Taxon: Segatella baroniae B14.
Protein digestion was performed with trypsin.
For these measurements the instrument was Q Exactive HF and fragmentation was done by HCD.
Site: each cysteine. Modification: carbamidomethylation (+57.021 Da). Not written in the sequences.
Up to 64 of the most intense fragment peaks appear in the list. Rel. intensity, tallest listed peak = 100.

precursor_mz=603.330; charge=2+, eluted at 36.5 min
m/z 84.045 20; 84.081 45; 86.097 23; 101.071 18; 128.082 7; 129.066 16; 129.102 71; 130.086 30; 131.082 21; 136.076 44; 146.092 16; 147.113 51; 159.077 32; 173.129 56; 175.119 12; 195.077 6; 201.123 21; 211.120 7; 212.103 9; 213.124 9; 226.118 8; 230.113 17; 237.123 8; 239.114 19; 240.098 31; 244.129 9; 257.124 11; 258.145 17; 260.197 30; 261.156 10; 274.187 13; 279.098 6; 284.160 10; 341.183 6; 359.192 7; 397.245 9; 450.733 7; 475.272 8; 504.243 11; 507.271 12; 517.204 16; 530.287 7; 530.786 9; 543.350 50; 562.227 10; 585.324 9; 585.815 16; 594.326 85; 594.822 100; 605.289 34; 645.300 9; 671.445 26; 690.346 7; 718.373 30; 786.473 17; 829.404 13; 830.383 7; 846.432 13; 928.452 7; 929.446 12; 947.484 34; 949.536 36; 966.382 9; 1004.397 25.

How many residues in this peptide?
Length: 10 residues.

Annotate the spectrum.
147.113	y1
260.197	y2
543.350	y5
671.445	y6
786.473	y7
949.536	y8
475.272	y8++
257.124	b2
129.102	y1-H2O
130.086	y1-NH3
530.786	y9-NH3++
239.114	b2-H2O
240.098	b2-NH3
517.204	b4-H2O
645.300	b5-H2O
928.452	b8-H2O
101.071	a1
594.326	parent-H2O++
594.822	parent-NH3++
244.129	internal-DK
279.098	internal-YD
284.160	internal-PSV
341.183	internal-DKP
397.245	internal-PSVL
84.045	Q-NH3 immonium
84.081	K-NH3 immonium
86.097	L/I immonium
136.076	Y immonium

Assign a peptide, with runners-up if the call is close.
QQYDKPSVLK - 99%
Probable second peptide in the scan: SAVTQITNENK (2+), giving b2 159.077, b3 258.145, y2 261.156, b4 359.192, y4 504.243, y5 605.289, y6 718.373, y7 846.432, y8 947.484